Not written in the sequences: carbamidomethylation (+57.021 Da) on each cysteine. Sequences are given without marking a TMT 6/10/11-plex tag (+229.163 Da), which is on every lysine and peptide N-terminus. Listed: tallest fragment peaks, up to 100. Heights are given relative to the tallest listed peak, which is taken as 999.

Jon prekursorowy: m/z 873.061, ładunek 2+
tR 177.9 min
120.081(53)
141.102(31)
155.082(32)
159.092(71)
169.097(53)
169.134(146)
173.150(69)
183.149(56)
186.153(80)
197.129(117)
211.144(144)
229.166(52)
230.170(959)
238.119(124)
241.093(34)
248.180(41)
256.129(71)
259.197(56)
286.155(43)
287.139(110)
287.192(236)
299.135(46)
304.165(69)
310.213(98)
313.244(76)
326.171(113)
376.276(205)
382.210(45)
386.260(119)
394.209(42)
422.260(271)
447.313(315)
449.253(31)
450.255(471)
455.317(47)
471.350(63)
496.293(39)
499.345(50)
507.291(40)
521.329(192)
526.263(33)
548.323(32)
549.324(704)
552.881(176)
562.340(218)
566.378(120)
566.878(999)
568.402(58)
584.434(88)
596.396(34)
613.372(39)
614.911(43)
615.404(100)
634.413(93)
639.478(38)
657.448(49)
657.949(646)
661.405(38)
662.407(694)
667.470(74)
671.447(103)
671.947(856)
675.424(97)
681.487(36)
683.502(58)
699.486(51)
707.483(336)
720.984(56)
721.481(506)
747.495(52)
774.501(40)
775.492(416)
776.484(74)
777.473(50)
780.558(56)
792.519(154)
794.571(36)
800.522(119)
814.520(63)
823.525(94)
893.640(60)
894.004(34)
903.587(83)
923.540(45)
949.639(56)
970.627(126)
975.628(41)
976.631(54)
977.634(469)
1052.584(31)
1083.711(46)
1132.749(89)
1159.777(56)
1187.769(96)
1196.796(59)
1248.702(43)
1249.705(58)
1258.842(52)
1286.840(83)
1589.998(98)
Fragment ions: 566.878: b6(2+) | 230.170: tag ion | 671.947: b8(2+) | 549.324: b3 | 662.407: b4 | 721.481: b9(2+) | 450.255: b2 | 775.492: b5 | 422.260: a2 | 287.192: b1 | 521.329: a3 | 211.144: int(PL) | 970.627: y6 | 615.404: b7(2+) | 310.213: int(PLV) | 634.413: a4 | 1132.749: b6 | 584.434: int(IIK) | 667.470: int(KPLV) | 159.092: immonium W | 304.165: y2 | 814.520: b10(2+) | 471.350: int(IK) | 1196.796: y8 | 683.502: int(VIIK) | 568.402: int(IKP) | 183.149: int(PL-28) | 259.197: a1 | 747.495: a5 | 455.317: int(KP) | 1083.711: y7 | 286.155: y2-18 | 613.372: y5 | 496.293: int(PLVW) | 681.487: int(IIKP)
Putative peptide: GYVIIKPLVWV [high, 99%]
Formula: C82[13C]8H143N15[15N]2O17; Monoisotopic mass: 1744.1057 Da; Backbone bonds with an ion: 10 of 10; Protein match: Serum amyloid P-component (APCS, P02743); Location: 213-223; Species: Homo sapiens; Order not shown by the fragments: none

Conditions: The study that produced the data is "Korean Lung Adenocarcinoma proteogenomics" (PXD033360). The sample was prepared from Homo sapiens. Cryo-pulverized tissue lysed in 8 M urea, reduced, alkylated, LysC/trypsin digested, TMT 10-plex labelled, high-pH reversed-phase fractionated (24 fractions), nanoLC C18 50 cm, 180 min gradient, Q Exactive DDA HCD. The sample was digested using trypsin. Mass spectrometer: Q Exactive. Fragmentation method: HCD.